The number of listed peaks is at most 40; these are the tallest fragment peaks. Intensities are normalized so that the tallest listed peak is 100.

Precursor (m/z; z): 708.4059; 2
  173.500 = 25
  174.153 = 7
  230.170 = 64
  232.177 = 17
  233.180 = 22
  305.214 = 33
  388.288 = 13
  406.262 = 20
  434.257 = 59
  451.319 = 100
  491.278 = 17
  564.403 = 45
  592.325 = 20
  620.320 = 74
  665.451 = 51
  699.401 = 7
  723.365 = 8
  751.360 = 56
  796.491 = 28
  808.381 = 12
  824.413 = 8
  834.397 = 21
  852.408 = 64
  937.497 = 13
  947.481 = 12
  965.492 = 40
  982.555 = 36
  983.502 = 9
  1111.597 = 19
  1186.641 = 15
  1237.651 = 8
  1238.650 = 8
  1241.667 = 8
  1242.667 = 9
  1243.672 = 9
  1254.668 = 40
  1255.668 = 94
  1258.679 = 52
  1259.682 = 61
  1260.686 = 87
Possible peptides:
1) (+304.21)-EGEMTLK(+304.21) (prob. 99%)
Error: -1.0 ppm; Source protein: Proteasome subunit alpha type-4 (Psma4, P21670); Protein positions: 181-187; Organism: Rattus norvegicus; Order not shown by the fragments: none
Peak annotations: 451.32 y1+; 564.40 y2+; 665.45 y3+; 796.49 y4+; 982.56 y6+; 434.26 b1+; 491.28 b2+; 620.32 b3+; 751.36 b4+; 852.41 b5+; 965.49 b6+; 834.40 b5-H2O+; 947.48 b6-H2O+; 406.26 a1+; 592.33 a3+; 723.37 a4+; 824.41 a5+; 937.50 a6+; 699.40 p-H2O++; 305.21 tag ion

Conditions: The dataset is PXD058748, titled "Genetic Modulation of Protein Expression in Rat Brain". This one is from Rattus norvegicus. Sample details: material: whole brain. The digesting enzyme was trypsin. Peptides were fragmented with HCD and the spectra were recorded on Orbitrap Fusion.